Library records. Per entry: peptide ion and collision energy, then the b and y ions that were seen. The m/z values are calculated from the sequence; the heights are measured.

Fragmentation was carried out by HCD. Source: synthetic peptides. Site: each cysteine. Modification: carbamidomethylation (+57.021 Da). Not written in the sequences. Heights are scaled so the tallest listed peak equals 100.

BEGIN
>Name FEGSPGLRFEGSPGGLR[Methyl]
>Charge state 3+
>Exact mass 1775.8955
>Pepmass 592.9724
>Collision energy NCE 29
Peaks
1) 189.1346 : 1% <y1>
2) 257.1608 : 2% <y5^2+>
3) 277.1183 : 15% <b2>
4) 334.1397 : 3% <b3>
5) 421.1718 : 2% <b4>
6) 513.3143 : 3% <y5>
7) 630.3464 : 3% <y12^2+>
8) 657.3679 : 2% <y7>
9) 678.8727 : 51% <y13^2+>
10) 722.3888 : 7% <y14^2+>
11) 750.8995 : 100% <y15^2+>
12) 815.4208 : 21% <y16^2+>
13) 844.4312 : 1% <b8>
END

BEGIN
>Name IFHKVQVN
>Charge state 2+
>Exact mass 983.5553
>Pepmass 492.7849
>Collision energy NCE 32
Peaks
1) 133.0608 : 81% <y1>
2) 232.1292 : 25% <y2>
3) 261.1598 : 18% <b2>
4) 360.1878 : 6% <y3>
5) 362.7086 : 96% <y6^2+>
6) 377.2239 : 6% <b6^2+>
7) 398.2187 : 37% <b3>
8) 426.7581 : 11% <b7^2+>
9) 436.2429 : 69% <y7^2+>
10) 526.3137 : 12% <b4>
11) 587.3511 : 47% <y5>
12) 625.3820 : 20% <b5>
13) 724.4100 : 100% <y6>
14) 753.4406 : 24% <b6>
15) 871.4785 : 19% <y7>
END

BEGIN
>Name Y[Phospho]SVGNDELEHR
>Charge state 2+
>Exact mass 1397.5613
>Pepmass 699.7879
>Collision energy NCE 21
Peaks
1) 312.1779 : 35% <y2>
2) 331.0690 : 6% <b2>
3) 430.1374 : 5% <b3>
4) 441.2205 : 29% <y3>
5) 485.2229 : 48% <y8^2+>
6) 487.1588 : 11% <b4>
7) 534.7571 : 100% <y9^2+>
8) 554.3045 : 21% <y4>
9) 578.2731 : 28% <y10^2+>
10) 601.2018 : 9% <b5>
11) 683.3471 : 25% <y5>
12) 716.2287 : 18% <b6>
13) 798.3741 : 18% <y6>
14) 845.2713 : 4% <b7>
15) 912.4170 : 21% <y7>
16) 958.3553 : 6% <b8>
17) 969.4385 : 95% <y8>
18) 1068.5068 : 10% <y9>
19) 1087.3979 : 14% <b9>
20) 1224.4569 : 19% <b10>
END

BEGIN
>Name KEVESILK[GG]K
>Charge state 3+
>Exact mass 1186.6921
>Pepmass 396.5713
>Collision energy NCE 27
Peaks
1) 147.1128 : 17% <y1>
2) 251.6710 : 9% <y3^2+>
3) 258.1448 : 4% <b2>
4) 287.1476 : 3% <b5^2+>
5) 357.2133 : 14% <b3>
6) 389.2507 : 52% <y2>
7) 486.2558 : 20% <b4>
8) 502.3347 : 100% <y3>
9) 573.2878 : 84% <b5>
10) 615.4188 : 8% <y4>
11) 686.3719 : 30% <b6>
12) 702.4509 : 7% <y5>
13) 799.4560 : 3% <b7>
END

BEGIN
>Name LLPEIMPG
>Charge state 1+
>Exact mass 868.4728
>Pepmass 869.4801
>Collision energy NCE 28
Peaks
1) 173.0921 : 41% <y2>
2) 227.1754 : 10% <b2>
3) 304.1326 : 46% <y3>
4) 324.2282 : 4% <b3>
5) 453.2708 : 93% <b4>
6) 566.3548 : 100% <b5>
7) 643.3120 : 75% <y6>
8) 697.3953 : 87% <b6>
9) 756.3961 : 5% <y7>
10) 794.4481 : 3% <b7>
END

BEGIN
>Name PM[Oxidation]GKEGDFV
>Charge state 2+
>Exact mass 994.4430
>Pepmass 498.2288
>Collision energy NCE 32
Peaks
1) 118.0863 : 47% <y1>
2) 245.0954 : 63% <b2>
3) 265.1547 : 64% <y2>
4) 302.1169 : 6% <b3>
5) 308.6416 : 16% <b6^2+>
6) 366.1551 : 73% <b7^2+>
7) 430.2119 : 19% <b4>
8) 439.6893 : 68% <b8^2+>
9) 449.7024 : 4% <y8^2+>
10) 559.2545 : 11% <b5>
11) 566.2457 : 6% <y5>
12) 616.2759 : 36% <b6>
13) 694.3406 : 10% <y6>
14) 731.3029 : 51% <b7>
15) 751.3621 : 100% <y7>
16) 878.3713 : 20% <b8>
17) 898.3975 : 69% <y8>
END